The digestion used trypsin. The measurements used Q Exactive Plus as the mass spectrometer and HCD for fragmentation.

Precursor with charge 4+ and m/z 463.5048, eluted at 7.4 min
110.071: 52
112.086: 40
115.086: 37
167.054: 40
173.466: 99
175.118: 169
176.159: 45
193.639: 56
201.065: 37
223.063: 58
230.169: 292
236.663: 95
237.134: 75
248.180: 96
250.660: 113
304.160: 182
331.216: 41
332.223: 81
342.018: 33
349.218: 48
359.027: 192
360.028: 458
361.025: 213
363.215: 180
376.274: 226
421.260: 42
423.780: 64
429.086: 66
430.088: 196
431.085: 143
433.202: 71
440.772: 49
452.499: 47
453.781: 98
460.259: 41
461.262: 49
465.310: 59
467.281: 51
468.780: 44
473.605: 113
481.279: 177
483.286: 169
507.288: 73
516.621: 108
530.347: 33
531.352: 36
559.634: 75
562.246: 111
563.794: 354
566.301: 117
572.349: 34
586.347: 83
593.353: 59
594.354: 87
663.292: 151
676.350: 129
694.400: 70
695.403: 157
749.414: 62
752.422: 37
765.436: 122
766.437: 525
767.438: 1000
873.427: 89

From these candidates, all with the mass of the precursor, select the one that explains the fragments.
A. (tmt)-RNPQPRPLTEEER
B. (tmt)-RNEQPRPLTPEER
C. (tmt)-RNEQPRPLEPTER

Choice A ((tmt)-RNPQPRPLTEEER). Matched ions (b and y): 14 for A, 9 for B and 7 for C.

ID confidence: confident, 99%
Fragment annotation: {"563.79": "y9++", "230.17": "whole tag", "304.16": "y2", "363.22": "b4++", "481.28": "b6-NH3++", "175.12": "y1", "483.29": "b2-NH3", "663.29": "y5", "676.35": "y11++", "473.61": "b10+++", "250.66": "b2++", "562.25": "y4", "516.62": "b11+++", "873.43": "y7", "586.35": "b8-NH3++", "559.63": "b12+++", "433.20": "y3", "193.64": "b1++", "112.09": "R-NH3 immonium"}